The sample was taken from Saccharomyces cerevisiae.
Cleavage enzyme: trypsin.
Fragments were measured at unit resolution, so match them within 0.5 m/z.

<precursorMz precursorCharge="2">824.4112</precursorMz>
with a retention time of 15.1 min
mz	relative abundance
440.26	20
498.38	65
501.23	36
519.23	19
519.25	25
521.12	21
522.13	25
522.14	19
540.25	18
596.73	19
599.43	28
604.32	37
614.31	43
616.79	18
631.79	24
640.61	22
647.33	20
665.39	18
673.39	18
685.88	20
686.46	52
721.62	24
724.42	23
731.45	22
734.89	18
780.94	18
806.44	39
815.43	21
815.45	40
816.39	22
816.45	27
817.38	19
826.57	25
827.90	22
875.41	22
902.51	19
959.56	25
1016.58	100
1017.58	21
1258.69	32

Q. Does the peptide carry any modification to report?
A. No, there is none to report.

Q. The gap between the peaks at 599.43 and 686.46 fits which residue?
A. A difference of 87.03 is observed; it matches serine (S), residue mass 87.03.

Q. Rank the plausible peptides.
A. SGGTSELGGSESTPLLR
Match confidence: 99%
Alternatives: n/a

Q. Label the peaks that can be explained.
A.
498.38,y4
501.23,b6-H2O
519.25,b6
599.43,y5
604.32,a7
614.31,b7-H2O
673.39,y13^2+
686.46,y6
780.94,y16^2+
902.51,y8
959.56,y9
1016.58,y10
1017.58,y10 M+1
1258.69,y12